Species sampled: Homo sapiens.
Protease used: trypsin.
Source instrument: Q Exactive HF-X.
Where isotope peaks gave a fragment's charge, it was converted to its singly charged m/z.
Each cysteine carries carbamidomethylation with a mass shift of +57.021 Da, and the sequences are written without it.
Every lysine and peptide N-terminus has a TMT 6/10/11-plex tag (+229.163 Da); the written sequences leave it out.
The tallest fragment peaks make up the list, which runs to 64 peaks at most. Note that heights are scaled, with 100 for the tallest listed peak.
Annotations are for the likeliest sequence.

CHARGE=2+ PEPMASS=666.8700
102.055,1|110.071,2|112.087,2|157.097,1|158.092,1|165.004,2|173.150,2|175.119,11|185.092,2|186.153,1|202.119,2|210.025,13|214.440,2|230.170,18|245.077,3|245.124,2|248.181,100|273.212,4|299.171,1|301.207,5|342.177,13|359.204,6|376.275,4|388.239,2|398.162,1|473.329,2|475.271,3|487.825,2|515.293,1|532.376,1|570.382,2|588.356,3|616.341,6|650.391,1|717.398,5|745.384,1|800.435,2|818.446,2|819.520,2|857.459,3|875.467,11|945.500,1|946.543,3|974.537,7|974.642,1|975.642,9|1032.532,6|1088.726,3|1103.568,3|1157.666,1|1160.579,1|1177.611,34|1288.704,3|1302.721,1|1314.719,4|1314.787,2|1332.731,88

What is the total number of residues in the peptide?
Peptide length = 11 residues.

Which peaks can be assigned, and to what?
  175.119 y1
  359.204 y3
  515.293 y5
  945.500 y9
  1032.532 y10
  301.207 b1
  388.239 b2
  818.446 b6
  875.467 b7
  974.537 b8
  158.092 y1-NH3
  245.124 y2-NH3
  342.177 y3-NH3
  800.435 b6-H2O
  857.459 b7-H2O
  273.212 a1
  946.543 a8
  1332.731 precursor
  102.055 immonium E
  112.087 immonium R-NH3
  230.170 cleaved tag

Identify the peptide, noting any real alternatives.
  ASTLESGVPSR (confidence 99%)

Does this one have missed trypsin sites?
No site was missed.

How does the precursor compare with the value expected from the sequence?
We calculate m/z 666.8697, so the error is +0.5 ppm.

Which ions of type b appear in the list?
b1, b2, b6, b7 and b8.

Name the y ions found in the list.
y1, y3, y5, y9 and y10.